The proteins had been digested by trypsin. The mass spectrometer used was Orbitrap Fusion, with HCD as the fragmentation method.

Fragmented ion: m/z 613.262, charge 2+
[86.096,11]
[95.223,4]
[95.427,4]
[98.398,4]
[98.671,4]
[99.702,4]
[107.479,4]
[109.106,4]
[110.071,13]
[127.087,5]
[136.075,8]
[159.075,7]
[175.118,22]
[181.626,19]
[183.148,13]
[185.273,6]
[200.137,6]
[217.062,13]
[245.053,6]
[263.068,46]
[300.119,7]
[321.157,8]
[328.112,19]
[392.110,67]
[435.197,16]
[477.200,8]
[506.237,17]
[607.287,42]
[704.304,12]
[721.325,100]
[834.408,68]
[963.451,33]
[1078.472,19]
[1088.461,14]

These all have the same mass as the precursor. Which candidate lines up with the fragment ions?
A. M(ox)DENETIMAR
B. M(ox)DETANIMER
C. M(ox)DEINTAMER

Option C: M(ox)DEINTAMER. b and y ions with a match: 6 for A, 7 for B and 10 for C.

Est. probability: 0.99
Fragment matches: 721.325 = y6, 834.408 = y7, 392.110 = b3, 263.068 = b2, 607.287 = y5, 963.451 = y8, 175.118 = y1, 1078.472 = y9, 328.112 = b3-CH4SO, 506.237 = y4, 435.197 = y3, 704.304 = y6-NH3, 86.096 = immonium L/I